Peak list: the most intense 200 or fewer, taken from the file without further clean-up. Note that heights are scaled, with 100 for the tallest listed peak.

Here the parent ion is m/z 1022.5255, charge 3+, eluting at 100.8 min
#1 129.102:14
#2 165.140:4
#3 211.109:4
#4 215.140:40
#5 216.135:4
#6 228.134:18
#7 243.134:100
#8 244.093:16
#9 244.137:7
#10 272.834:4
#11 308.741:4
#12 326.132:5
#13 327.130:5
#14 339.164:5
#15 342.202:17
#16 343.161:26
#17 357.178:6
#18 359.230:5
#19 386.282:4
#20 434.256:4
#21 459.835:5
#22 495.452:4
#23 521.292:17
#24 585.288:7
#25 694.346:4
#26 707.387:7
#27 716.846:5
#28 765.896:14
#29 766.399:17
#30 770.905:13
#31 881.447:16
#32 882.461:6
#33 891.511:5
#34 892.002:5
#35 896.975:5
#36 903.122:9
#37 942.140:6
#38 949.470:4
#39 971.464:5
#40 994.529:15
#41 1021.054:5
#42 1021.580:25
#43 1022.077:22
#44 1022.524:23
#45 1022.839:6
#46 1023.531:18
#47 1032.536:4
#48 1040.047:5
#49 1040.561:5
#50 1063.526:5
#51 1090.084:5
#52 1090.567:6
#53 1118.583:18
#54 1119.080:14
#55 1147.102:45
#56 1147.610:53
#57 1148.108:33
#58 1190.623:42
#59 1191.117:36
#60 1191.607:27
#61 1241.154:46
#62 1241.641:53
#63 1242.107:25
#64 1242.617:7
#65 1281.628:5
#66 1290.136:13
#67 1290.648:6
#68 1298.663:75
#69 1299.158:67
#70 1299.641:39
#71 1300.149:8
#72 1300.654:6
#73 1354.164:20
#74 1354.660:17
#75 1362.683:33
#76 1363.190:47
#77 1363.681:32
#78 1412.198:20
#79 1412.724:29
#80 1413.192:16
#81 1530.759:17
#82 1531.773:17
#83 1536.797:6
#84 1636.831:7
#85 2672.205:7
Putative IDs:
  IEVQDTSGGTTALRPSASTQALSSSVSSSKL 99%
Modifications: none
Formula: C126H217N37O51
Mass error: +0.7 ppm
Protein match: DNA damage-binding protein 1 (DDB1, Q16531)
Residues: 740-770
Taxon: Homo sapiens
Observed mass: 3064.555 Da
Annotation:
a2+: 215.140
internal-SK: 216.135
internal-VQ: 228.134
b2+: 243.134
internal-QD: 244.093
b2+ M+1: 244.137
internal-EVQ-H2O: 339.164
b3+: 342.202
internal-VQD: 343.161
internal-EVQ: 357.178
y4+: 434.256
y5+: 521.292
b5+: 585.288
y7+: 707.387
y9+: 881.447
y18++: 896.975
y10+: 994.529
prec+++: 1022.524
y22++: 1090.084
y23++: 1118.583
y23++ M+1: 1119.080
y24++: 1147.102
y24++ M+1: 1147.610
y24++ M+2: 1148.108
y25++: 1190.623
y25++ M+1: 1191.117
y26++: 1241.154
y27-NH3++: 1290.136
y27-NH3++ M+1: 1290.648
y27++: 1298.663
y27++ M+1: 1299.158
y28-NH3++: 1354.164
y28-NH3++ M+1: 1354.660
y28++: 1362.683
y28++ M+1: 1363.190
y28++ M+2: 1363.681
y29++: 1412.198
b14-NH3+: 1412.724
y17+: 1636.831

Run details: The biological source of the sample is Homo sapiens. Peptides were fragmented with HCD.